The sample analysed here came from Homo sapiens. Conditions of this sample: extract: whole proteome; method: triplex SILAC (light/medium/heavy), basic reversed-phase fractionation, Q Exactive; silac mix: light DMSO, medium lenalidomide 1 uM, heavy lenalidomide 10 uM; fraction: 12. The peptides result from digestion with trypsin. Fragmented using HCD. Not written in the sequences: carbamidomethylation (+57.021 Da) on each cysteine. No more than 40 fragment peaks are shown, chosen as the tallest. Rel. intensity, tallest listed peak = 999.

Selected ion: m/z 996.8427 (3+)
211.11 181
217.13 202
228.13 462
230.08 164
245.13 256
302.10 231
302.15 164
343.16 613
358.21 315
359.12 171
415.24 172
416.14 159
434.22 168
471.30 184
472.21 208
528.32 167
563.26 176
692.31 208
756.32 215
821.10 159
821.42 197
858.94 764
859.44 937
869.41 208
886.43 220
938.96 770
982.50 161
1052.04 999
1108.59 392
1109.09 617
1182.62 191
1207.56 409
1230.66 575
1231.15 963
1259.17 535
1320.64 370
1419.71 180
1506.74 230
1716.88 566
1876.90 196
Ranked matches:
- LNDEGPFLILCPLSVLSNWKEEMQR, 99%
Elemental formula: C133H210N34O40S2
Calculated monoisotopic mass: 2987.4885 Da
Bonds covered: 15 of 24
Protein match: Chromodomain-helicase-DNA-binding protein 1-like (CHD1L, Q86WJ1)
Residues: 92-116
Species: Homo sapiens
Precursor neutral mass: 2987.506 Da
Residues the ladder does not order: L1-N2, P6-F7, P12-L13, S17-K20, M23-R25
Fragment ions: 434.22 [y3], 563.26 [y4], 692.31 [y5], 1207.56 [y9], 1320.64 [y10], 1419.71 [y11], 1506.74 [y12], 1716.88 [y14], 858.94 [y14^2], 1876.90 [y15], 938.96 [y15^2], 1052.04 [y17^2], 1108.59 [y18^2], 1230.66 [y20^2], 1259.17 [y21^2], 228.13 [b2], 343.16 [b3], 472.21 [b4], 886.43 [b8], 211.11 [b2-NH3], 756.32 [b7-NH3], 869.41 [b8-NH3], 217.13 [int PF-CO], 230.08 [int ND], 245.13 [int PF], 302.10 [int DEG], 302.15 [int GPF], 358.21 [int PFL], 359.12 [int NDE], 415.24 [int GPFL], 416.14 [int NDEG], 471.30 [int PFLI], 859.44 [y14^2 isotope], 1109.09 [y18^2 isotope], 1231.15 [y20^2 isotope]